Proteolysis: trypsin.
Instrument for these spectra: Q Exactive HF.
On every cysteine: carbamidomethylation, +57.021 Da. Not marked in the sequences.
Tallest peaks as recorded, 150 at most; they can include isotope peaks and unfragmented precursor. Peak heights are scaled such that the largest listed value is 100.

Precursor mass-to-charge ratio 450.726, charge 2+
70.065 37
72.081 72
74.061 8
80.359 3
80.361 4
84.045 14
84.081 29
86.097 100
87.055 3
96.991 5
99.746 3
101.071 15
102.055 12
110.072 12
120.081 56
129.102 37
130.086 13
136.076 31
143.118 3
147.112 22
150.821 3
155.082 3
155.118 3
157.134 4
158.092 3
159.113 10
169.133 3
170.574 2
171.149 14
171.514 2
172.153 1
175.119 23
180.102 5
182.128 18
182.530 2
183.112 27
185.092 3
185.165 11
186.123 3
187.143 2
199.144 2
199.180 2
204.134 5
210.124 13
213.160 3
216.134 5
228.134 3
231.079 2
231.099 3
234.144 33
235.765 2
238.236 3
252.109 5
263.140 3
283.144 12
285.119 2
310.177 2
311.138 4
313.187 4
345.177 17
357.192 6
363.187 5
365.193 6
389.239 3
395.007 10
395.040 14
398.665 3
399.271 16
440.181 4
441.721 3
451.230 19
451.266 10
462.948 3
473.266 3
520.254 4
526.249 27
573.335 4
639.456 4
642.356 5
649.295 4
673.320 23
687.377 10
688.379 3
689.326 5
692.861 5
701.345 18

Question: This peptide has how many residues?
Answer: 7 residues.

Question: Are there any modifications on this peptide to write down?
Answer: No, none.

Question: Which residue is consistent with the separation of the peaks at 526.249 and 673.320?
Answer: The distance between the peaks is 147.071, which fits the residue mass of phenylalanine (F), 147.068.

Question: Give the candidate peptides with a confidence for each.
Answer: QVFYESK - confident, 99%

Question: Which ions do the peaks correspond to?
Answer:
72.081 → V immonium
84.045 → E-H2O immonium
84.081 → K-NH3 immonium
101.071 → a1
102.055 → E immonium
120.081 → F immonium
129.102 → y1-H2O
130.086 → y1-NH3
136.076 → Y immonium
147.112 → y1
210.124 → b2-H2O
216.134 → y2-H2O
228.134 → b2
234.144 → y2
345.177 → y3-H2O
357.192 → b3-H2O
363.187 → y3
440.181 → int. FYE
441.721 → precursor-H2O 2+
520.254 → b4-H2O
526.249 → y4
649.295 → b5-H2O
673.320 → y5

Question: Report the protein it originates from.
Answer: Prolyl endopeptidase (W8GKU3), residues 441 to 447.

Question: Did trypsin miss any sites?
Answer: None.